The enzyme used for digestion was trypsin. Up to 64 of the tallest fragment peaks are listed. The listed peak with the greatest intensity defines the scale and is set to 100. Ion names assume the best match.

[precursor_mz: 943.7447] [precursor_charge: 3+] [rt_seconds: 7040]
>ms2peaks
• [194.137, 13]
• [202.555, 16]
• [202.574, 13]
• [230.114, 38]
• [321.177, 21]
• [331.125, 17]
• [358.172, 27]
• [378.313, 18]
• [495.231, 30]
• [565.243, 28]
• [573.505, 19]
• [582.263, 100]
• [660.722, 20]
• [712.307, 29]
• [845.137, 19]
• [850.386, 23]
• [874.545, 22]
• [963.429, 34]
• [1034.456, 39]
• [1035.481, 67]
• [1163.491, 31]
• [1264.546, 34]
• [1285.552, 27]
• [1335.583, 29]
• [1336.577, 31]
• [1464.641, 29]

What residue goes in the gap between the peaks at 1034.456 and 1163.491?
The interval measures 129.035 and matches glutamate (E), residue mass 129.043.

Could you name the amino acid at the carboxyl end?
K = lysine.

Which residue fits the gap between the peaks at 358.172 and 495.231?
Observed 137.059, residue mass 137.059, matched to histidine (H).

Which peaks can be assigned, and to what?
* 321.177 = y3 +SSK
* 565.243 = y5 +ED
* 712.307 = y6 +F
* 963.429 = y8 +NH
* 1034.456 = y9 +A
* 1163.491 = y10 +E
* 1264.546 = y11 +T
* 1335.583 = y12 +A
* 1464.641 = y13 +E
* 230.114 = b2 +TQ
* 358.172 = b3 +Q
* 495.231 = b4 +H
* 582.263 = b5 +S
* 1035.481 = b9
* 331.125 = int(SNE)
* 1336.577 = y12 isotope

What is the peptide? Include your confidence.
TQQHSPQDLSNEEATEANHFEDSSK
Est. probability: 99%

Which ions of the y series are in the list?
y3, y5, y6, y8, y9, y10, y11, y12 and y13.

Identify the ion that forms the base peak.
m/z 582.263: b5, the first 5 residues (TQQHS), charge 1+.